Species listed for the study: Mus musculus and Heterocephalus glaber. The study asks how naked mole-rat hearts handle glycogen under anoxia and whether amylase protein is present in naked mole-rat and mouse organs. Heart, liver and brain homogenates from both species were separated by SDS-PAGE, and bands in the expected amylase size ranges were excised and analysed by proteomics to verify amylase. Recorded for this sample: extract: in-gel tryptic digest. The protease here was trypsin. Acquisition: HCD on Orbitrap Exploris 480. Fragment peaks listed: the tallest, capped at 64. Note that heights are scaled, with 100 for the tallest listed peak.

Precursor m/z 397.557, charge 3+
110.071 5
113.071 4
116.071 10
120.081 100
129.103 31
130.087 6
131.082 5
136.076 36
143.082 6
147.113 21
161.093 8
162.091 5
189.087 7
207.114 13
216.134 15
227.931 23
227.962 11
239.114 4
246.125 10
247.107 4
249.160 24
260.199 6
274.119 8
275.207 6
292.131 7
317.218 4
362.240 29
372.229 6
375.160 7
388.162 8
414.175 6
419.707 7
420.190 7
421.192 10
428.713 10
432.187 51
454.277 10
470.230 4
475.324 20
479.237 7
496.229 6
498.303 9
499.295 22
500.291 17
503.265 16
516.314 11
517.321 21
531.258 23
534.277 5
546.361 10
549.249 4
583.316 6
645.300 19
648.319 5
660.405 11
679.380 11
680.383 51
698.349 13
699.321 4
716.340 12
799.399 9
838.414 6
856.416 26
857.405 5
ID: QYT[Dehydrated]GVNAISKK, 85%
Bond coverage: 8 of 10; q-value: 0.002; Protein: Actin-related protein 3 (Actr3, Q99JY9); Protein positions: 255-265; Observed mass: 1189.649 Da; Stretches of unproven order: Q1-Y2, T3-G4
Annotated peaks: 129.10 is y1-H2O, 130.09 is y1-NH3, 136.08 is imm Y, 147.11 is y1, 274.12 is b2-H2O, 275.21 is y2, 292.13 is b2, 362.24 is y3, 414.18 is b4-H2O, 432.19 is b4, 475.32 is y4, 503.27 is a5, 531.26 is b5, 546.36 is y5, 645.30 is b6, 660.41 is y6, 716.34 is b7